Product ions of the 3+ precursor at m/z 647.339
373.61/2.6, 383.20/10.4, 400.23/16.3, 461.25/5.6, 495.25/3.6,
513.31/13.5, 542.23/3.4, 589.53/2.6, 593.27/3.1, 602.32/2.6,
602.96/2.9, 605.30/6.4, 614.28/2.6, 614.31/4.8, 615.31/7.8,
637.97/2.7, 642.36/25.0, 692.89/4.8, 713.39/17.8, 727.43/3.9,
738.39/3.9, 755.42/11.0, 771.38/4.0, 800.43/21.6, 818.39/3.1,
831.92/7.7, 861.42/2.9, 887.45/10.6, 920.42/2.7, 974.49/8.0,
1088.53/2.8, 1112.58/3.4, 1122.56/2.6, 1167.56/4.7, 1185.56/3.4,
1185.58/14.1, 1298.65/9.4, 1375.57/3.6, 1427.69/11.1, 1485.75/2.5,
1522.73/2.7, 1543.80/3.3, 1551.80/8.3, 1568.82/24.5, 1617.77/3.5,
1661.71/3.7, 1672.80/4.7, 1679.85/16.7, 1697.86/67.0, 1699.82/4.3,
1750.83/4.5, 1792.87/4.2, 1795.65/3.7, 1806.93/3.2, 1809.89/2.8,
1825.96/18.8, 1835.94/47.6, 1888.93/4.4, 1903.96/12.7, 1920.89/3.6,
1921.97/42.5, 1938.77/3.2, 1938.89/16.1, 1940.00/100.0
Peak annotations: 400.23 (y3 +PQR) | 513.31 (y4 +I) | 642.36 (y5 +E) | 713.39 (y6 +A) | 800.43 (y7 +S) | 887.45 (y8 +S) | 974.49 (y9 +S) | 1088.53 (y10 +N) | 1185.58 (y11 +P) | 1568.82 (y14 +NRI) | 1697.86 (y15 +E) | 1825.96 (y16 +K) | 755.42 (b6) | 614.31 (b11²⁺) | 1298.65 (b12 +A) | 1427.69 (b13 +E) | 383.20 (y3-NH3) | 1167.56 (y11-H2O) | 1551.80 (y14-NH3) | 1679.85 (y15-H2O) | 738.39 (b6-NH3) | 1122.56 (b10-H2O) | 605.30 (b11-H2O²⁺) | 1522.73 (b14-H2O) | 1940.00 (prec)
Peptide candidates:
1. NKENRIPNSSSAEIPQR, high, 99%
Molecular formula: C79H134N28O29
Monoisotopic mass: 1938.9872 Da
Explained intensity: 63%
Bond coverage: 12 of 16
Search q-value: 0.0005
Organism: Saccharomyces cerevisiae
Neutral mass: 1938.995 Da
Order taken from the database: N4-I6, P15-R17

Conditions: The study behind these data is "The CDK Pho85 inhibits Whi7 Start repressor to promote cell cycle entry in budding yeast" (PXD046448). The origin of the sample is Saccharomyces cerevisiae. Phosphoproteomics of budding yeast comparing wild-type and pho85 deletion cells expressing GAL1-driven WHI7-HA induced with beta-estradiol. Whi7 was immunoprecipitated and phosphopeptides were enriched to find Pho85-dependent phosphorylation. The digesting enzyme was trypsin.